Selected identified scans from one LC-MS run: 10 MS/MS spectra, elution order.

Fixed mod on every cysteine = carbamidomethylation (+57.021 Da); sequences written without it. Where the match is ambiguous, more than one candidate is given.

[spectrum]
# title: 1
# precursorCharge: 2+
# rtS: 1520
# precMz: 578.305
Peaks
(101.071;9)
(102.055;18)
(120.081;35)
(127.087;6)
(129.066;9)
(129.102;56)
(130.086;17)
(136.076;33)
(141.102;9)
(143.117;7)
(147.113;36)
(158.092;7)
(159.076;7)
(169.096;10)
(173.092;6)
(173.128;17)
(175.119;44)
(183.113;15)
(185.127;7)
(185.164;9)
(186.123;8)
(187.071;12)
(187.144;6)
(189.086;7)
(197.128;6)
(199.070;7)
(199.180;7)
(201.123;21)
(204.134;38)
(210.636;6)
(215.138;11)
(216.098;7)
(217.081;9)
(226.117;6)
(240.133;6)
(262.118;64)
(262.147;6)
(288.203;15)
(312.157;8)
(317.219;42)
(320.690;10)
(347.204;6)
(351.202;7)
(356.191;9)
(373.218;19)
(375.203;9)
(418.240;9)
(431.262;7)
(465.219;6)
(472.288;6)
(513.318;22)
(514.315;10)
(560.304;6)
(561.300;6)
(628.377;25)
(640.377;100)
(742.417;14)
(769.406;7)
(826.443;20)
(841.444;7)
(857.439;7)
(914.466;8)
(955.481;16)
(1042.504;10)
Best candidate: LSEGEPAVPTR, 99%
Elemental formula: C49H82N14O18 | Calculated monoisotopic mass: 1154.5932 Da | Measured neutral mass: 1154.595 Da
Fragment ions: y1 175.119 | y3 373.218 | y4 472.288 | y6 640.377 | y6 2+ 320.690 | y8 826.443 | y9 955.481 | y10 1042.504 | b2 201.123 | y1-NH3 158.092 | y3-NH3 356.191 | b2-H2O 183.113 | b3-H2O 312.157 | a2 173.128 | imm. E 102.055

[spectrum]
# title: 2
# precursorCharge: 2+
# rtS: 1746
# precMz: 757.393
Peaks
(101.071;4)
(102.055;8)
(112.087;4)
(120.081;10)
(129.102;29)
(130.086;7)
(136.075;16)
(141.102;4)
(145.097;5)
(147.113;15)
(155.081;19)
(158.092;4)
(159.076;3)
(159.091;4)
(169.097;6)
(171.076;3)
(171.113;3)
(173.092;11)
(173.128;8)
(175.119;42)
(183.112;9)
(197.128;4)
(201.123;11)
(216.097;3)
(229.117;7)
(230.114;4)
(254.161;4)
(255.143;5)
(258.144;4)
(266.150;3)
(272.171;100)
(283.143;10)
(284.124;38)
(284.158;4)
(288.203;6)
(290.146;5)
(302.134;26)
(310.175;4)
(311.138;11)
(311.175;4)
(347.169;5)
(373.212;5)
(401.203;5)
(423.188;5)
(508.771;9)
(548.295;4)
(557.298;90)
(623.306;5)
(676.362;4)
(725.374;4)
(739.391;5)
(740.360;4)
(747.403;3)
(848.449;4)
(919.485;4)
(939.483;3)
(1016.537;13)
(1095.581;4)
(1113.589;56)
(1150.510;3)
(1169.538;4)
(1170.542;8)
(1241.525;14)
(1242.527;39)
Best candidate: ATEVPPATASVVTDR, 99%
Elemental formula: C64H108N18O24 | Calculated monoisotopic mass: 1512.7784 Da | Measured neutral mass: 1512.771 Da
Fragment ions: y1 175.119 | y2 290.146 | y6 676.362 | y7 747.403 | y8 848.449 | y9 919.485 | y10 1016.537 | y10 2+ 508.771 | y11 1113.589 | y11 2+ 557.298 | b2 173.092 | b3 302.134 | b4 401.203 | y1-NH3 158.092 | y11-H2O 1095.581 | y11-H2O 2+ 548.295 | b2-H2O 155.081 | b3-H2O 284.124 | a2 145.097 | internal-PA-CO 141.102 | internal-AS 159.076 | internal-PA 169.097 | internal-VT-CO 173.128 | internal-VT-H2O 183.112 | internal-VP 197.128 | internal-VT 201.123 | internal-EV 229.117 | internal-ASV 258.144 | internal-PPA 266.150 | imm. E 102.055 | imm. R-NH3 112.087

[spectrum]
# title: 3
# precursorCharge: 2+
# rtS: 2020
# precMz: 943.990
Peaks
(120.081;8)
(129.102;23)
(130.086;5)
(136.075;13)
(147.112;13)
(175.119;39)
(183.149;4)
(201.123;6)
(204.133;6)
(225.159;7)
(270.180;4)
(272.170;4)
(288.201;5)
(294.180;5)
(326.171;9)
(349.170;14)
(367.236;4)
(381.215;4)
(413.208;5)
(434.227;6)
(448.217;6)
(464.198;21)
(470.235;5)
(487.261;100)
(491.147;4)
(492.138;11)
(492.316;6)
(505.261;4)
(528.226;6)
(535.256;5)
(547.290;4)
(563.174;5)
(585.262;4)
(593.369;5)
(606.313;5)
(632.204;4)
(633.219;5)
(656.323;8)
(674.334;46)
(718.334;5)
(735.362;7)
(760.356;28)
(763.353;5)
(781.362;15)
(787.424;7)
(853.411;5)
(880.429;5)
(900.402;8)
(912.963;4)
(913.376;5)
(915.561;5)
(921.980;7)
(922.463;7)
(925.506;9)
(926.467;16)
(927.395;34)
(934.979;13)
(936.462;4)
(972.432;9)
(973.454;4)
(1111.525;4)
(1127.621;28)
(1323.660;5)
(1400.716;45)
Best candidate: FGATAVLVRPDGTDGPSAR, 90%
Elemental formula: C81H131N25O27 | Calculated monoisotopic mass: 1885.9646 Da | Measured neutral mass: 1885.965 Da
Fragment ions: y1 175.119 | y5 487.261 | y8 760.356 | y10 972.432 | b5 448.217 | b6 547.290 | b11 1127.621 | b14 1400.716 | y4-NH3 413.208 | y5-NH3 470.235 | y6-NH3 585.262 | y13-NH3 1323.660 | parent-H2O 2+ 934.979 | imm. F 120.081

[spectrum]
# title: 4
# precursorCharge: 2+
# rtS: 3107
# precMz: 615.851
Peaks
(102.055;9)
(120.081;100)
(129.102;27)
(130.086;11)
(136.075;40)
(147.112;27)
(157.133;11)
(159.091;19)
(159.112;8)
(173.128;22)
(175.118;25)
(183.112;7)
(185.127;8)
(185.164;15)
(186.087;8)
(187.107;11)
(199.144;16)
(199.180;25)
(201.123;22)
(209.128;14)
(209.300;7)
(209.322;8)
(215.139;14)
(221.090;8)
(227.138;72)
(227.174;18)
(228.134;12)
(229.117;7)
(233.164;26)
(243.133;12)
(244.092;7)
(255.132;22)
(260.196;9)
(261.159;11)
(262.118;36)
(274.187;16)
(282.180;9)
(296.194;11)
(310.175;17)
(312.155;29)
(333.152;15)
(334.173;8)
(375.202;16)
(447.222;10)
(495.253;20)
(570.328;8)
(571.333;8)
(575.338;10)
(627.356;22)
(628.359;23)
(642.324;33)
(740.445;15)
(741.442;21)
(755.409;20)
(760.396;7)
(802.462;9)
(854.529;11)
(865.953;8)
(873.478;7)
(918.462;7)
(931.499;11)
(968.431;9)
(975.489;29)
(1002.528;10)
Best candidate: VSLENLTDVLK, 90%
Elemental formula: C54H95N13O19 | Calculated monoisotopic mass: 1229.6867 Da | Measured neutral mass: 1229.687 Da
Fragment ions: y1 147.112 | y2 260.196 | y5 575.338 | y7 802.462 | y8 931.499 | b2 187.107 | y1-H2O 129.102 | y1-NH3 130.086 | b3-H2O 282.180 | a2 159.112 | imm. E 102.055

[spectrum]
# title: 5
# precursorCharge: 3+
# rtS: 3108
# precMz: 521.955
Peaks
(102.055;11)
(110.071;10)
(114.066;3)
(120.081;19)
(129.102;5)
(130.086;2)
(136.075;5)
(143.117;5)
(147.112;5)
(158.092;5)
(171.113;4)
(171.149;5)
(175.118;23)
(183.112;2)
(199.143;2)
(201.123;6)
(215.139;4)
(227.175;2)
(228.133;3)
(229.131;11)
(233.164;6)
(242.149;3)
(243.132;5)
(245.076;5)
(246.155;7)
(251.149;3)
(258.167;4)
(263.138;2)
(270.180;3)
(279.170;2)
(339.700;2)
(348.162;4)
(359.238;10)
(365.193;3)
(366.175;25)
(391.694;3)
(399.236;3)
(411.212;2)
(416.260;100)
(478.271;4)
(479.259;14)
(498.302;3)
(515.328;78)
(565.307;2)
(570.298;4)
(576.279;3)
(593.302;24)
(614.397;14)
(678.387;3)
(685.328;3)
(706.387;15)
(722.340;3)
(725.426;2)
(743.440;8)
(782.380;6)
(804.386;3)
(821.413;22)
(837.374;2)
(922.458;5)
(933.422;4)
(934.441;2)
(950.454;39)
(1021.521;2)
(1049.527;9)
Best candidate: DLHLNLDEVVGIAR, 99%
Elemental formula: C68H114N20O22 | Calculated monoisotopic mass: 1562.8417 Da | Measured neutral mass: 1562.843 Da
Fragment ions: y1 175.118 | y2 246.155 | y3 359.238 | y4 416.260 | y5 515.328 | y5 2+ 258.167 | y6 614.397 | y7 743.440 | b3 366.175 | b4 479.259 | b5 593.302 | b6 706.387 | b7 821.413 | b7 2+ 411.212 | b8 950.454 | b9 1049.527 | y1-NH3 158.092 | y2-NH3 229.131 | y4-NH3 399.236 | y5-NH3 498.302 | y7-H2O 725.426 | b3-H2O 348.162 | b5-NH3 576.279 | b7-NH3 804.386 | b8-NH3 933.422 | a2 201.123 | a5 565.307 | a6 678.387 | a8 922.458 | a9 1021.521 | internal-GI-CO 143.117 | internal-GI 171.113 | internal-VV-CO 171.149 | internal-VV 199.143 | internal-LN 228.133 | internal-GIA 242.149 | internal-DE 245.076 | internal-LH 251.149 | internal-VGI 270.180 | internal-HLN 365.193 | imm. E 102.055 | imm. H 110.071

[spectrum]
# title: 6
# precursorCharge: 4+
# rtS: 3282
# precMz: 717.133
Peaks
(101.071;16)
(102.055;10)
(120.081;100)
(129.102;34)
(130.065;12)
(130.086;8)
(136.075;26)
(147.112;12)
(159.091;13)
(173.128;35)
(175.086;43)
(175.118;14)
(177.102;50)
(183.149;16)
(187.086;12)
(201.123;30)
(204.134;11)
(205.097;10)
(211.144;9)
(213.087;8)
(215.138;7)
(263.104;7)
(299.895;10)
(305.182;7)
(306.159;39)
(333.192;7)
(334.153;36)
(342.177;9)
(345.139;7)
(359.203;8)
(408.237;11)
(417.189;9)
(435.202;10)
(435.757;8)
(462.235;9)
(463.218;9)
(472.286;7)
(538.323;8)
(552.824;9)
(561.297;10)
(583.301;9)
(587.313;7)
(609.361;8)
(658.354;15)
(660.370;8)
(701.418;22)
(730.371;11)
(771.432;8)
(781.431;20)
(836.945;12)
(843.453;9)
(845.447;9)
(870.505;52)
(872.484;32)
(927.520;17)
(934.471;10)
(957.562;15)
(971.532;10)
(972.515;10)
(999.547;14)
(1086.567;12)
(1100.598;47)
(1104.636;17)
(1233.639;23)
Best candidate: GFPIKEDFLEQSEQLFGAKPVSLTGK, 90%
Elemental formula: C132H205N31O40 | Calculated monoisotopic mass: 2864.4960 Da | Measured neutral mass: 2864.503 Da
Fragment ions: y1 147.112 | y2 204.134 | y3 305.182 | y7 701.418 | y10 957.562 | y11 1104.636 | y11 2+ 552.824 | y12 2+ 609.361 | y15 2+ 781.431 | b2 205.097 | b8 934.471 | y1-H2O 129.102 | y1-NH3 130.086 | y4-NH3 2+ 201.123 | y16-NH3 2+ 836.945 | b2-H2O 187.086 | a2 177.102 | internal-EQS 345.139 | internal-PIKEDF 730.371 | imm. Q 101.071 | imm. E 102.055 | imm. F 120.081

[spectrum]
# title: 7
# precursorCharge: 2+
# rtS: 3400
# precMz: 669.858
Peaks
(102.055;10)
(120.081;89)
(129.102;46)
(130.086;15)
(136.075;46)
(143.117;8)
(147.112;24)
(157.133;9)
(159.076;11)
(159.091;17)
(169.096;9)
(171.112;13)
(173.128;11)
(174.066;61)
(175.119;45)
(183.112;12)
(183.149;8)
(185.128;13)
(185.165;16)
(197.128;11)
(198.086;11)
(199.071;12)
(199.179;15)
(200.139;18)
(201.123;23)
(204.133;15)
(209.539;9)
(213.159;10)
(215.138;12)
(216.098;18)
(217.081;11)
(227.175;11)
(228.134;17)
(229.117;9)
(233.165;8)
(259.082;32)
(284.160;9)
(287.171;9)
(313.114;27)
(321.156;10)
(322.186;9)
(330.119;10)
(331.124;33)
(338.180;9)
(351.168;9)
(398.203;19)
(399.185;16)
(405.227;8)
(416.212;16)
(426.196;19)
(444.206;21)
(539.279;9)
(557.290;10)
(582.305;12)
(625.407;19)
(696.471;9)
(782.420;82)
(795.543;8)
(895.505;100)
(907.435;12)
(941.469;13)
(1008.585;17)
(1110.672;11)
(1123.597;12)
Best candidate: GGTDILISMIYR, 99%
Elemental formula: C59H99N15O18S | Calculated monoisotopic mass: 1337.7013 Da | Measured neutral mass: 1337.701 Da
Fragment ions: y1 175.119 | y2 338.180 | y4 582.305 | y6 782.420 | y7 895.505 | y8 1008.585 | b3 216.098 | b4 331.124 | b5 444.206 | b6 557.290 | y2-NH3 321.156 | b3-H2O 198.086 | b4-H2O 313.114 | b5-H2O 426.196 | b6-H2O 539.279 | a5 416.212 | imm. Y 136.075

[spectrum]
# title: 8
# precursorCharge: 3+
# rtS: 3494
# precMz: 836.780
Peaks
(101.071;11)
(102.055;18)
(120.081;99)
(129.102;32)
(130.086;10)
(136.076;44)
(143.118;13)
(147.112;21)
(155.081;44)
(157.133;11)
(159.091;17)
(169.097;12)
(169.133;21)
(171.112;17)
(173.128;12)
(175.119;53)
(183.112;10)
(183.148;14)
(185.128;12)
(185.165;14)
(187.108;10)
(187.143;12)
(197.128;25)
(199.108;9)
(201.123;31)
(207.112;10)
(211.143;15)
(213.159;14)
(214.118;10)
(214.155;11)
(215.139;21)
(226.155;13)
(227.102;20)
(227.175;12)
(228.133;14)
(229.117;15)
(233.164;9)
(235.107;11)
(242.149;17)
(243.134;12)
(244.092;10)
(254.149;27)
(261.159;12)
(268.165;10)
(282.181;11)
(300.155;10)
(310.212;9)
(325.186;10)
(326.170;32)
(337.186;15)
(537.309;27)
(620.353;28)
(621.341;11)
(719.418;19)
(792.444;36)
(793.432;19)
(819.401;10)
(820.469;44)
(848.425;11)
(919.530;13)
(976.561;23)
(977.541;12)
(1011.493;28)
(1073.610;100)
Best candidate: AGLFLAM[Oxidation]QYPVEVPGVTVANFLR, 90%
Elemental formula: C117H182N28O31S | Calculated monoisotopic mass: 2507.3247 Da | Measured neutral mass: 2507.318 Da
Fragment ions: y1 175.119 | y5 620.353 | y6 719.418 | y7 820.469 | y8 919.530 | y9 976.561 | y10 1073.610 | y10 2+ 537.309 | b3 242.149 | b8 848.425 | b9 1011.493 | a2 101.071 | a3 214.155 | internal-GL-CO 143.118 | internal-PG 155.081 | internal-LA-CO 157.133 | internal-PV-CO 169.133 | internal-GL 171.112 | internal-VT-CO 173.128 | internal-VT-H2O 183.112 | internal-LA 185.128 | internal-PV 197.128 | internal-VT 201.123 | internal-VE 229.117 | internal-LF-CO 233.164 | internal-VPG 254.149 | internal-LF 261.159 | internal-PVE 326.170 | imm. E 102.055 | imm. F 120.081 | imm. Y 136.076

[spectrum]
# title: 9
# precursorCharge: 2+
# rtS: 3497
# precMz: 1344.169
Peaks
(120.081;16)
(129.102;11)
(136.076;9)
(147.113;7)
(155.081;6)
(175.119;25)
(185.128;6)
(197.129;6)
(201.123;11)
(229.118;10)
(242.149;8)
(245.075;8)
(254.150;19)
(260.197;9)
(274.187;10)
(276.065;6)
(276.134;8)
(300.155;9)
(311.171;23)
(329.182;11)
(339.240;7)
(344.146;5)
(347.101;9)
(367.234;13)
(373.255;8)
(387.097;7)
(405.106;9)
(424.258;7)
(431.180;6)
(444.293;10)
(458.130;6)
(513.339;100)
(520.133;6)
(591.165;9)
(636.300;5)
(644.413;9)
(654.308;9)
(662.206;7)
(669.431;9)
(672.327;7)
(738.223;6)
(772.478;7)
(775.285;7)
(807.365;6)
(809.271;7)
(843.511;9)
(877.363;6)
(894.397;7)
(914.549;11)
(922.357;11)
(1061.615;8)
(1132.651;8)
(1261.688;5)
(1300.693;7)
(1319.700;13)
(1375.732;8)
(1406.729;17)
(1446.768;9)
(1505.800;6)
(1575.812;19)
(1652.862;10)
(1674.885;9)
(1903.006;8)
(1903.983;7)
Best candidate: AIDECDAFIFVSPEYNFGVPGVLK, 90%
Elemental formula: C125H183N27O37S | Calculated monoisotopic mass: 2686.2989 Da | Measured neutral mass: 2686.323 Da
Fragment ions: y1 147.113 | y2 260.197 | y5 513.339 | y7 669.431 | y12 1319.700 | y13 1406.729 | y14 1505.800 | y15 1652.862 | b2 185.128 | b3 300.155 | b7 775.285 | b8 922.357 | y1-H2O 129.102 | internal-GVP 254.150 | internal-GVPG 311.171 | internal-CDA 347.101 | internal-PGVL 367.234 | internal-DEC-H2O 387.097 | internal-DEC 405.106 | internal-DECD 520.133 | imm. F 120.081 | imm. Y 136.076

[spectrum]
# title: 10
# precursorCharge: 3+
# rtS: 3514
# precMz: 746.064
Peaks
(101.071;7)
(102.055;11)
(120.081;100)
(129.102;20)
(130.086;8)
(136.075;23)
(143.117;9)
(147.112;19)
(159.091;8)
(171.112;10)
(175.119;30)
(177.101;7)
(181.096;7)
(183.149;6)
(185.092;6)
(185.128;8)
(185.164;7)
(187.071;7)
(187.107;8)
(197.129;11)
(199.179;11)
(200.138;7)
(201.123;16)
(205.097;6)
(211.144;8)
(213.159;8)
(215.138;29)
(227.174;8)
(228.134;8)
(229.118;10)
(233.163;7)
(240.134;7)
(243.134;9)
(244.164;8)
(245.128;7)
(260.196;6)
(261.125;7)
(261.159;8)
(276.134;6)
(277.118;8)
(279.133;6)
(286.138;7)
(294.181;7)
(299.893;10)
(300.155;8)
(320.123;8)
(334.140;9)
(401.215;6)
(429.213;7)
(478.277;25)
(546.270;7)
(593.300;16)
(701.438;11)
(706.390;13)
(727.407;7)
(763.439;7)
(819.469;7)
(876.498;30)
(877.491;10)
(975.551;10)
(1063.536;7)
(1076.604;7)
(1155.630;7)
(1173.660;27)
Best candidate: EIGFAGVQNFPTVGLIDGVFR, 99%
Elemental formula: C104H158N26O29 | Calculated monoisotopic mass: 2235.1688 Da | Measured neutral mass: 2235.170 Da
Fragment ions: y1 175.119 | y4 478.277 | y5 593.300 | y6 706.390 | y7 819.469 | y8 876.498 | y9 975.551 | y10 1076.604 | y11 1173.660 | b2 243.134 | b3 300.155 | b10 1063.536 | y11-H2O 1155.630 | b4-H2O 429.213 | a1 102.055 | a2 215.138 | internal-IG-CO 143.117 | internal-IG 171.112 | internal-GF-CO 177.101 | internal-LI-CO 199.179 | internal-VQ-CO 200.138 | internal-TV 201.123 | internal-GF 205.097 | internal-LI 227.174 | internal-VQ 228.134 | internal-ID 229.118 | internal-FP 245.128 | internal-GFA 276.134 | internal-IDG 286.138 | imm. Q 101.071 | imm. F 120.081

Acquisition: Recorded for this sample: organism: Homo sapiens; material: dental calculus; extract: EDTA demineralization, FASP tryptic digest. Protease for the digest: trypsin. The data come from Q Exactive HF.